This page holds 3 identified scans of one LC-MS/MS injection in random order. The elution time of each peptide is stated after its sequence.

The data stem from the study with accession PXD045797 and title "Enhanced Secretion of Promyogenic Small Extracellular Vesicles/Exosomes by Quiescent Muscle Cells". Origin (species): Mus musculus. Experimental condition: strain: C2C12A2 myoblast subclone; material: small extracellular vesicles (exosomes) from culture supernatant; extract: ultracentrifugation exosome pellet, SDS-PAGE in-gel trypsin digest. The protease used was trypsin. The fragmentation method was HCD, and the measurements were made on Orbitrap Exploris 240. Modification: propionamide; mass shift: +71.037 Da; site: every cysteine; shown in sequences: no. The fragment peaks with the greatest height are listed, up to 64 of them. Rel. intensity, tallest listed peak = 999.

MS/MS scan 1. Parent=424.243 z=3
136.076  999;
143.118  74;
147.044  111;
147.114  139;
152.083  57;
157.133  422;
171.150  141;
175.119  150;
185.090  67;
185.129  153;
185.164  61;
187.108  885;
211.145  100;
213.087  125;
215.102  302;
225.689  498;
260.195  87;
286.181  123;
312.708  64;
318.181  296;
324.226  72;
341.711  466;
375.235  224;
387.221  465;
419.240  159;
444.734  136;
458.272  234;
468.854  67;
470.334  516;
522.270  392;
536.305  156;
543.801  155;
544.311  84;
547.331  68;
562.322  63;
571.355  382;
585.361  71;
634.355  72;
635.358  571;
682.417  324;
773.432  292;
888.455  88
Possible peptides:
* ALVVDPEKPFR, 99%
Ions assigned: y6(2+) at 387.221, a2 at 157.133, y6 at 773.432, y3 at 419.240, y9(2+) at 543.801, b2 at 185.129, y1 at 175.119, y7(2+) at 444.734, y7 at 888.455, y4 at 547.331
Retention time: 20.4 min

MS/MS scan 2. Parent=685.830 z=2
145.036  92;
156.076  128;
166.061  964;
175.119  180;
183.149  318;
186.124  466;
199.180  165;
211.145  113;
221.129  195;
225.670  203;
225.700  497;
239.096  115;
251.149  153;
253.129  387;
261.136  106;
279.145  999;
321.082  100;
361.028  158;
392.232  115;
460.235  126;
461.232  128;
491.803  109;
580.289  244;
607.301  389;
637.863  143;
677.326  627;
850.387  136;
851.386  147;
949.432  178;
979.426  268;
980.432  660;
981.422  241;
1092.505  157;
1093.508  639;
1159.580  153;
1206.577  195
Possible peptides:
* [Formyl]-HLIEQDFPGMR, 85%
* other, 15%
Ions assigned: b2 at 279.145, b1 at 166.061, y5 at 607.301, y8 at 979.426, y1 at 175.119, y9 at 1092.505, a2 at 251.149, y7 13C at 851.386, y7 at 850.387, y4 at 460.235, b3 at 392.232, b2-18 at 261.136
Retention time: 26.1 min

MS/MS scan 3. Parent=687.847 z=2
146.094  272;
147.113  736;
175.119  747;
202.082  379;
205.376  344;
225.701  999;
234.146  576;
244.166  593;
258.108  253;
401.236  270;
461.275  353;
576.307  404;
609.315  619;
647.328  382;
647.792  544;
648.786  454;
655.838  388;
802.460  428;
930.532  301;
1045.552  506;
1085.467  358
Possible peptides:
* SNQDQILN[Deamidated]NLSK, 90%
* SNQDQILNN[Deamidated]LSK, 5%
Ions assigned (top candidate): y1 at 147.113, y2 at 234.146, y9 at 1045.552, y7 at 802.460, y5 at 576.307, b2 at 202.082, y4 at 461.275, y8 at 930.532
Retention time: 21.5 min